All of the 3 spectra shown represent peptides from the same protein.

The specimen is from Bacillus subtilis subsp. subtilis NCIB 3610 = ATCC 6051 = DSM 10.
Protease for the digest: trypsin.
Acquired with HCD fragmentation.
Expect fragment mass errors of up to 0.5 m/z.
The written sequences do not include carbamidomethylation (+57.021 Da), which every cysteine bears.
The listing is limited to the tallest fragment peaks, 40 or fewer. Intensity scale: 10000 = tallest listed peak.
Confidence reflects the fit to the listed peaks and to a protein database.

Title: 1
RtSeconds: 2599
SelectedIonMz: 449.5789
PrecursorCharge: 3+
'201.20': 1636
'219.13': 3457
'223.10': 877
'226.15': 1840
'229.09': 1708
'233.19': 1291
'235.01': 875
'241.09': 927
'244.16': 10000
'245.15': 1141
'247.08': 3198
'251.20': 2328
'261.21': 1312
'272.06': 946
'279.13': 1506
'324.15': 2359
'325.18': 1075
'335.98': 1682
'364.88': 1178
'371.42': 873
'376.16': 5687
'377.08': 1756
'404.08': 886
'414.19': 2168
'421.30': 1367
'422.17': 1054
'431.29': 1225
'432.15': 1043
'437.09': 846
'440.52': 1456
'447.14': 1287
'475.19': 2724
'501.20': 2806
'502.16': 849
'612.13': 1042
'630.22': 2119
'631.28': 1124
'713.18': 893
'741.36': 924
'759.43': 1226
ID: FVEVLEESGLPK 0.99
Peaks accounted for: 244.16 y2, 414.19 y4, 501.20 y5, 251.20 y5++, 630.22 y6, 759.43 y7, 247.08 b2, 376.16 b3, 475.19 b4, 226.15 y2-H2O, 229.09 b2-H2O, 219.13 a2, 377.08 b3 isotope, 502.16 y5 isotope, 631.28 y6 isotope

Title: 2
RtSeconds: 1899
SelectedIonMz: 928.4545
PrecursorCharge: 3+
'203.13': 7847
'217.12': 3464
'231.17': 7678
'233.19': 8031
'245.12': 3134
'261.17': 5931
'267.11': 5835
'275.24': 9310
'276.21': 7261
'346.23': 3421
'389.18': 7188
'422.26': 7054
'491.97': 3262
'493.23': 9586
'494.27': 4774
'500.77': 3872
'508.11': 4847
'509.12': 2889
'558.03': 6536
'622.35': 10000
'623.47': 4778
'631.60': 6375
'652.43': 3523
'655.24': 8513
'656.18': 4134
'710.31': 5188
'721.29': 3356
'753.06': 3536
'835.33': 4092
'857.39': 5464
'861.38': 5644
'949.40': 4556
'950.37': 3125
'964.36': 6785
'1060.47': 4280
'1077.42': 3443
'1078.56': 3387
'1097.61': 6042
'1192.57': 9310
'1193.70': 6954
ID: TTPYKHEPFTNFQDQNNVEAFKK 0.99
Peaks accounted for: 275.24 y2, 422.26 y3, 493.23 y4, 622.35 y5, 835.33 y7, 949.40 y8, 1077.42 y9, 1192.57 y10, 964.36 y16++, 861.38 y21+++, 203.13 b2, 857.39 b7, 710.31 b6-H2O, 721.29 y6 or b18+++, 623.47 y5 isotope, 950.37 y8 isotope, 1193.70 y10 isotope

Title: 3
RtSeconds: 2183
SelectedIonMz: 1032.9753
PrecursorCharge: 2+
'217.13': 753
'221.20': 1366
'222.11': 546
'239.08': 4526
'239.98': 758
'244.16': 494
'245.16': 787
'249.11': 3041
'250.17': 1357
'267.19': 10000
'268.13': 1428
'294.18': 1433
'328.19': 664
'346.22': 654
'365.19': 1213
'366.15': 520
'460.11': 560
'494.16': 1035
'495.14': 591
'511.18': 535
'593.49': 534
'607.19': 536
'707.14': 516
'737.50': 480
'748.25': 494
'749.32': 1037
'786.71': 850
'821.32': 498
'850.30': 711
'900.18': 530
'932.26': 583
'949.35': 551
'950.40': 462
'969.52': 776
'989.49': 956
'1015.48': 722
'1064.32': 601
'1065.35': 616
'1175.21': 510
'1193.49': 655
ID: HEPFTNFQDQNNVEAFK 0.99
Peaks accounted for: 294.18 y2, 365.19 y3, 494.16 y4, 593.49 y5, 821.32 y7, 949.35 y8, 1064.32 y9, 900.18 y15++, 267.19 b2, 511.18 b4, 786.71 b13++, 249.11 b2-H2O, 346.22 b3-H2O, 239.08 a2

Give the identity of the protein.
1-pyrroline-5-carboxylate dehydrogenase 2 (putC, P94391).

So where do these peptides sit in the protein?
TTPYKHEPFTNFQDQNNVEAFKK (2-24), HEPFTNFQDQNNVEAFK (7-23), FVEVLEESGLPK (217-228).

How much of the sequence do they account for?
covered=35; length=515 residues; coverage=7%